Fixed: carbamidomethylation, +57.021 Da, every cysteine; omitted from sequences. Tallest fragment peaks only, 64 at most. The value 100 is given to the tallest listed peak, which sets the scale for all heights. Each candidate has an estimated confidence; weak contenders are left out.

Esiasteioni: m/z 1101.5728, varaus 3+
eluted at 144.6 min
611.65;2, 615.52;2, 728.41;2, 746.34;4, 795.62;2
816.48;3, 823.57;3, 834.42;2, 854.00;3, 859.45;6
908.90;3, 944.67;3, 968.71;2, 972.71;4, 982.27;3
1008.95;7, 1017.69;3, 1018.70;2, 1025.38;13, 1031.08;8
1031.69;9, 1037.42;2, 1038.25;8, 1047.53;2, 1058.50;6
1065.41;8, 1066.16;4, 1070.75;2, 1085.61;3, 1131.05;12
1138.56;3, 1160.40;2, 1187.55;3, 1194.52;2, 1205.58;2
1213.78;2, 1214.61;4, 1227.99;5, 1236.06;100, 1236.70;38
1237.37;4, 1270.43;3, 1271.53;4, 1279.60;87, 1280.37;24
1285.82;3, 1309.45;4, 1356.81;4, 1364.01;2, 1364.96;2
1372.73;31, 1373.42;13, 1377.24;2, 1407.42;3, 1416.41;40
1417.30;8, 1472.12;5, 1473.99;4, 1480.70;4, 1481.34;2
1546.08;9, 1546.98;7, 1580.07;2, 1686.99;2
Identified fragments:
  1017.69 y9
  795.62 y14^2+
  1065.41 y19^2+
  1131.05 y20^2+ +M
  1236.06 y22^2+ +PL
  1279.60 y23^2+ +S
  1031.08 y27^3+
  746.34 b6
  1213.78 y11-18
  728.41 b6-18
  1025.38 b9-18 or y27-17^3+
  1546.08 y27^2+ or b27^2+
Candidates:
1. IVMESWSPLMNAQILNDETIK[Label:13C(6)15N(2)]DIAQELGK[Label:13C(6)15N(2)] (prob. 0.90)
Monoisotopic mass: 3301.6909 Da
Precursor mass error: +1.7 ppm
Bond coverage: 7 of 28
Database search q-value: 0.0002

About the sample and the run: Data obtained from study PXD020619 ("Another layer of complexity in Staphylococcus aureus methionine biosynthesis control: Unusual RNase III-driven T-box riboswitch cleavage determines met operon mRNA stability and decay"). The sample comes from Staphylococcus aureus subsp. aureus str. Newman. The proteins underwent trypsin digestion. Peptides were fragmented with CID. Fragment tolerance: 0.5 m/z.